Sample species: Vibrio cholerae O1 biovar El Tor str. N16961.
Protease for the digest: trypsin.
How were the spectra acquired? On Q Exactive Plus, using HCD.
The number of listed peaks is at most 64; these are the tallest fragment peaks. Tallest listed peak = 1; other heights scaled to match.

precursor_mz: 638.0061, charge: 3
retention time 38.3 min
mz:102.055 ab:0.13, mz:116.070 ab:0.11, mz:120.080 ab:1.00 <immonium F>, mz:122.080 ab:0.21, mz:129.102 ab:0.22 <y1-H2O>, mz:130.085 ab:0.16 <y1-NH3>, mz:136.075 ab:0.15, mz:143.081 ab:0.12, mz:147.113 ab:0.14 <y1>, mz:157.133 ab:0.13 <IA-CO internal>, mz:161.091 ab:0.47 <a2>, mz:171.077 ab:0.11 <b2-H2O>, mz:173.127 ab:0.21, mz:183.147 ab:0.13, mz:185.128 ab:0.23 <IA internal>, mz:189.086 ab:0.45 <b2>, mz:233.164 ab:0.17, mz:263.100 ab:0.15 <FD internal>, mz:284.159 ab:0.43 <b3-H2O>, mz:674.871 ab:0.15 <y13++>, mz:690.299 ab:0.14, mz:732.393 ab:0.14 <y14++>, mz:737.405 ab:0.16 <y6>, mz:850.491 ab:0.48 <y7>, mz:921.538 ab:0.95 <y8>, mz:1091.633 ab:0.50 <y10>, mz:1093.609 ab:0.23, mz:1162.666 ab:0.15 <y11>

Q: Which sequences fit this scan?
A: TSIFDADAGIALTDKFVK
ID confidence: 99%
Also possible: none